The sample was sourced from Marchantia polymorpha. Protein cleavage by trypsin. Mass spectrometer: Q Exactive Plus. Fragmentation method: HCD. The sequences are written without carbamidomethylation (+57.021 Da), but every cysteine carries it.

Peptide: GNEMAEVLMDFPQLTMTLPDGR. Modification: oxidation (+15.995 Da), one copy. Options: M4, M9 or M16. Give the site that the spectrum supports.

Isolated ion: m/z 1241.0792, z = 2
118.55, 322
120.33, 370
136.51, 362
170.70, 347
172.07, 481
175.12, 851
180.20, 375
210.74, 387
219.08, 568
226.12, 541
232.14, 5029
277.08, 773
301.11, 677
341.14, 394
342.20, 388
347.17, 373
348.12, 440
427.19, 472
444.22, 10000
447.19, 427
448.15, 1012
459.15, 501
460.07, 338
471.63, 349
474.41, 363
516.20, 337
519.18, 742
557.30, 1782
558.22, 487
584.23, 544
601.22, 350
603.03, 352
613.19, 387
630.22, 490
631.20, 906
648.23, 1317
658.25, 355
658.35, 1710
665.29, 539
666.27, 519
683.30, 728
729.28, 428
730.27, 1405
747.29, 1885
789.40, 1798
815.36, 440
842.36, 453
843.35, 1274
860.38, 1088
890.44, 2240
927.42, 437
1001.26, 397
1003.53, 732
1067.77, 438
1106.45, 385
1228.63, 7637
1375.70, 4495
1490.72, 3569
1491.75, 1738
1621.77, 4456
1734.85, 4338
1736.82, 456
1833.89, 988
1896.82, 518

Position of the modification: M4. Written out: GNEM(+15.99)AEVLMDFPQLTMTLPDGR. With the modification on M4 there is a fit to b7 at 747.29, y14 at 1621.77 and y15 at 1734.85; with it on M9 there is not. M4 fits y11 at 1228.63, y12 at 1375.70 and y14 at 1621.77; the alternative, M16, fails to.

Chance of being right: 99%
Ions assigned:
444.22: y4
1228.63: y11
232.14: y2
1375.70: y12
1621.77: y14
1734.85: y15
1490.72: y13
890.44: y8
747.29: b7
789.40: y7
557.30: y5
658.35: y6
730.27: b7-17
648.23: b6
843.35: b8-17
860.38: b8
448.15: b4
631.20: b6-17
175.12: y1
277.08: EM(+15.99) internal
519.18: b5
1003.53: y9
683.30: b7-64
301.11: b3
219.08: M(+15.99)A internal
584.23: b6-64
226.12: PQ internal
630.22: b6-18
172.07: b2
427.19: y4-17
842.36: b8-18
348.12: EM(+15.99)A internal
927.42: b9-64
729.28: b7-18
447.19: M(+15.99)AEV internal
342.20: EVL internal
1106.45: b10
347.17: y3